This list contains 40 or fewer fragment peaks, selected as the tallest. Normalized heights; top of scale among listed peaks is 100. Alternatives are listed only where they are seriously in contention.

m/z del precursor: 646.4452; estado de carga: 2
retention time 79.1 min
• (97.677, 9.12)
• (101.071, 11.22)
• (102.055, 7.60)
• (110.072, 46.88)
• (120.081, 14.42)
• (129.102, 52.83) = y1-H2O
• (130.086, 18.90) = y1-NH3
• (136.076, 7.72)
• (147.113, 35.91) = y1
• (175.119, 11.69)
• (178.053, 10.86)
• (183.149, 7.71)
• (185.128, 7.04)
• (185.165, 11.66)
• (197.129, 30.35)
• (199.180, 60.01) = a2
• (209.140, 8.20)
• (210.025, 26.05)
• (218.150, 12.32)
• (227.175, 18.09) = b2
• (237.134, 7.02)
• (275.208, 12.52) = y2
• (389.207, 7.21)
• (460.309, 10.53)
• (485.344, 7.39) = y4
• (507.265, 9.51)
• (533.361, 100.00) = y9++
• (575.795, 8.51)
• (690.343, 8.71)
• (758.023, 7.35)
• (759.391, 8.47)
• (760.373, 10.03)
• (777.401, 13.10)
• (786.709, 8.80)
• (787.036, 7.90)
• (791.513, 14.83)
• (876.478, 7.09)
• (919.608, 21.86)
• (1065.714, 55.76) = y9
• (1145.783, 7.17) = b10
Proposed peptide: LLPLTRIPLKK, probability 90%
Precursor mass error: +0.6 ppm | Matched intensity: 50% | Bond coverage: 4 of 10

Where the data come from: Species listed for the study: Leishmania tarentolae and Trypanosoma cruzi cruzi. The peptides result from digestion with trypsin. Precursors were fragmented using HCD; instrument: Q Exactive.